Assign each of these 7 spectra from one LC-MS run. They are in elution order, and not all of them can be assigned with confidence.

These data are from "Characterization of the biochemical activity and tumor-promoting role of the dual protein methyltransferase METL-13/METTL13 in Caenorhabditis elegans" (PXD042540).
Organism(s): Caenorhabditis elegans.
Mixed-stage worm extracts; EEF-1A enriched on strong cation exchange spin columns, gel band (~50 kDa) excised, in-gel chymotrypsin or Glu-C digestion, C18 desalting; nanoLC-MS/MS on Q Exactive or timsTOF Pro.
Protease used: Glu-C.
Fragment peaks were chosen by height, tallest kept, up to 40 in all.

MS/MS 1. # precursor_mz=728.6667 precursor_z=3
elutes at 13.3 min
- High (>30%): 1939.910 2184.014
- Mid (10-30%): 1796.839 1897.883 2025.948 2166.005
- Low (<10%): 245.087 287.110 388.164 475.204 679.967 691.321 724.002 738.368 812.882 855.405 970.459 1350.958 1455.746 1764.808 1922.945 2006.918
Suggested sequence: SAQTSSFSSQSKMKEPEVPE
Confidence in the match: 0.90
Next best: none close
Intensity explained: 78%
Precursor neutral mass: 2182.978 Da
Cleavage: one end was not made by the enzyme
Peak identities: 855.405 is y15(2+); 970.459 is b18(2+); 1796.839 is y16; 1897.883 is y17; 1939.910 is b18; 2025.948 is y18; 2184.014 is parent

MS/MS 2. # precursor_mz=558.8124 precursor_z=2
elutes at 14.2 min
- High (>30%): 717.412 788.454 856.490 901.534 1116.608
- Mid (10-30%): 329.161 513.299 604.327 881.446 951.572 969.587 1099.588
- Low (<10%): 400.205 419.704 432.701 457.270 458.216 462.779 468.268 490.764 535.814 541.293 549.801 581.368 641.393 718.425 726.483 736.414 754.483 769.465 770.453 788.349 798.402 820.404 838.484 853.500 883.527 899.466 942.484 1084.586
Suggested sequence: SQLALKQSLE
Confidence in the match: 0.99
Next best: none close
Intensity explained: 64%
Precursor neutral mass: 1115.610 Da
Cleavage: one end was not made by the enzyme
Peak identities: 458.216 is y4-H2O; 513.299 is b5; 549.801 is parent-H2O(2+); 604.327 is y5; 641.393 is b6; 717.412 is y6; 769.465 is b7; 770.453 is y7-H2O; 788.454 is y7; 838.484 is b8-H2O; 856.490 is b8; 883.527 is y8-H2O; 901.534 is y8; 951.572 is b9-H2O; 969.587 is b9

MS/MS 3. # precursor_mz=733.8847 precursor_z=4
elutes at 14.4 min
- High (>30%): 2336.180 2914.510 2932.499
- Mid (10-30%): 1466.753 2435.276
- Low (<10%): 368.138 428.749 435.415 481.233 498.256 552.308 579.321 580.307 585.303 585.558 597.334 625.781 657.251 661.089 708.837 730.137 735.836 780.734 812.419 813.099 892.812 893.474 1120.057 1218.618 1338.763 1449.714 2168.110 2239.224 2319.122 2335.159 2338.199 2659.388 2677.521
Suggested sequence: QQQIVPANNGDENWKAGLNLPAKDRR
Confidence in the match: 0.60
Next best: other (prob. 0.40)
Precursor neutral mass: 2931.510 Da
Peak identities: 481.233 is b4-NH3; 579.321 is b5-H2O; 580.307 is b5-NH3; 597.334 is b5; 812.419 is y22(3+); 892.812 is y24(3+); 1120.057 is y20(2+); 1466.753 is parent(2+); 2168.110 is y19; 2319.122 is y21-NH3; 2336.180 is y21; 2435.276 is y22; 2659.388 is y24-NH3; 2932.499 is parent

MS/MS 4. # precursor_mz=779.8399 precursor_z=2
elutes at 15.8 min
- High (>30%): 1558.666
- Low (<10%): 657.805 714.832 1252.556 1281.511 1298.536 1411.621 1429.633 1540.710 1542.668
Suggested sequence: [+42.0106]-SDHQDGMKLEDIE
Confidence in the match: 0.35
Next best: other (prob. 0.65)
Precursor neutral mass: 1557.665 Da
Peak identities: 657.805 is y11(2+); 1281.511 is b11-NH3; 1298.536 is b11; 1411.621 is b12; 1429.633 is y12; 1558.666 is parent

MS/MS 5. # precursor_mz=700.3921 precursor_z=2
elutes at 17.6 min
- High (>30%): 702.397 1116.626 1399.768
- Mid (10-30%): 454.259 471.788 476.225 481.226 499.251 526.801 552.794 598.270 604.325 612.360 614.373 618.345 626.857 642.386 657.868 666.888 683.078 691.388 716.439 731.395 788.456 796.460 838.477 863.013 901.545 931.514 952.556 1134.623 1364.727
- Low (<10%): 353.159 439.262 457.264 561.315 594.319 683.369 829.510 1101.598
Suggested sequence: [+42.0106]-LQSQLALKQSLE
Confidence in the match: 0.85
Next best: other (prob. 0.15)
Intensity explained: 34%
Precursor neutral mass: 1398.770 Da
Peak identities: 454.259 is b8-NH3(2+); 499.251 is b4; 526.801 is b9(2+); 561.315 is b10-H2O(2+); 594.319 is b5-H2O; 604.325 is y5; 618.345 is b11-NH3(2+); 626.857 is b11(2+); 683.369 is b6; 691.388 is parent-H2O(2+); 788.456 is y7; 796.460 is b7; 901.545 is y8; 1116.626 is y10

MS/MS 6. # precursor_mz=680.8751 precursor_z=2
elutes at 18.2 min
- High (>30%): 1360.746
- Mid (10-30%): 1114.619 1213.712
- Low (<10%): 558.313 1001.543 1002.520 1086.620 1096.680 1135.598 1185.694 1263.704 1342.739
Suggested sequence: PKFLKSGDAGIVE
Confidence in the match: 0.90
Next best: none close
Intensity explained: 93%
Precursor neutral mass: 1359.736 Da
Cleavage: one end was not made by the enzyme
Peak identities: 1001.543 is b10; 1114.619 is b11; 1135.598 is y11; 1185.694 is a12; 1213.712 is b12; 1263.704 is y12; 1360.746 is parent

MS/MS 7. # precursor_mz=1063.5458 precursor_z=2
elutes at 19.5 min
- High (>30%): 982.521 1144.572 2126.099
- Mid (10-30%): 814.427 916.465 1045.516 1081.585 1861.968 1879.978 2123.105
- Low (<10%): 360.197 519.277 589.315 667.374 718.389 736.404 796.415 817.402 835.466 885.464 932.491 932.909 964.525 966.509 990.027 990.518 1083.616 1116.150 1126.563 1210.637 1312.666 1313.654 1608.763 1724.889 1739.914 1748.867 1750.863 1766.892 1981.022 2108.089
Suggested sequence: [+42.0106]-IETDKTSVEVPAPQAGTIVE
Confidence in the match: 0.70
Next best: other (prob. 0.30)
Precursor neutral mass: 2125.077 Da
Peak identities: 589.315 is y6; 796.415 is y8-H2O; 814.427 is y8; 817.402 is b7; 885.464 is y9; 916.465 is b8; 964.525 is y10-H2O; 982.521 is y10; 990.027 is b19(2+); 1045.516 is b9; 1081.585 is y11; 1126.563 is b10-H2O; 1144.572 is b10; 1210.637 is y12; 1312.666 is b12; 1748.867 is b17-H2O; 1766.892 is b17; 1861.968 is b18-H2O; 1879.978 is b18; 2126.099 is parent